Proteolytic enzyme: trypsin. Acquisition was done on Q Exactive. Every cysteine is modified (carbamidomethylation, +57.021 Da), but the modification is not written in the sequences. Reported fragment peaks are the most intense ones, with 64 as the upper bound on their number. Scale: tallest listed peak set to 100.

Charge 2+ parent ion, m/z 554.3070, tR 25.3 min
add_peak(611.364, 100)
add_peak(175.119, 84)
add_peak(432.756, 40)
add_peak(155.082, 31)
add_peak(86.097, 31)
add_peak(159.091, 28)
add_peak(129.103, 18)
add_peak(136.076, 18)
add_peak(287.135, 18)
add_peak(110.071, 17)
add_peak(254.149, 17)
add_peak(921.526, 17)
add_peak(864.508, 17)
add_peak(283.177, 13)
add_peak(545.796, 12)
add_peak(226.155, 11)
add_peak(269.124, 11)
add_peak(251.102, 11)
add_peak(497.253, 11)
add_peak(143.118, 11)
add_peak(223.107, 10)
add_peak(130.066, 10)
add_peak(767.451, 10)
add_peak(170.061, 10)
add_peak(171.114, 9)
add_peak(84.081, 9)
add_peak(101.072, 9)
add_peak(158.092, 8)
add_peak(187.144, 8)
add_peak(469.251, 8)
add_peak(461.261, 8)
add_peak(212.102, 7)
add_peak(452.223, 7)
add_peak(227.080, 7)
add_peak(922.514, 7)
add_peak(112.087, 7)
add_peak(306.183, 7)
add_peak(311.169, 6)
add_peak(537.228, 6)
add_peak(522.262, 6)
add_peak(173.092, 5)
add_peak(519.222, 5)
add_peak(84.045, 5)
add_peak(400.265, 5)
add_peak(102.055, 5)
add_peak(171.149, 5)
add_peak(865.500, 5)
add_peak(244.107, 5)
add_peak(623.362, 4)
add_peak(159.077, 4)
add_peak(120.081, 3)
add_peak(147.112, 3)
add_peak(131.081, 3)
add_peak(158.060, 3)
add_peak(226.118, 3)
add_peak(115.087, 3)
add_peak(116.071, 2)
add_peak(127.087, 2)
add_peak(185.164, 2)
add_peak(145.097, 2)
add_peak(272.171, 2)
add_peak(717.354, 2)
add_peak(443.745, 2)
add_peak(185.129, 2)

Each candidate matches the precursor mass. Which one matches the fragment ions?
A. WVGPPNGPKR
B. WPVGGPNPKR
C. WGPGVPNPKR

C - WGPGVPNPKR.

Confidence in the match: very strong, 99%
Fragment annotation: 84.08 = immonium K-NH3 | 112.09 = immonium R-NH3 | 127.09 = internal-GP-CO | 155.08 = internal-GP | 158.09 = y1-NH3 | 159.09 = immonium W | 175.12 = y1 | 212.10 = internal-PN | 226.16 = internal-PK | 244.11 = b2 | 254.15 = internal-PGV | 306.18 = y5++ | 311.17 = internal-VPN | 400.27 = y3 | 432.76 = y8++ | 461.26 = y9++ | 497.25 = b5 | 545.80 = precursor-NH3++ | 611.36 = y5 | 767.45 = y7 | 864.51 = y8 | 921.53 = y9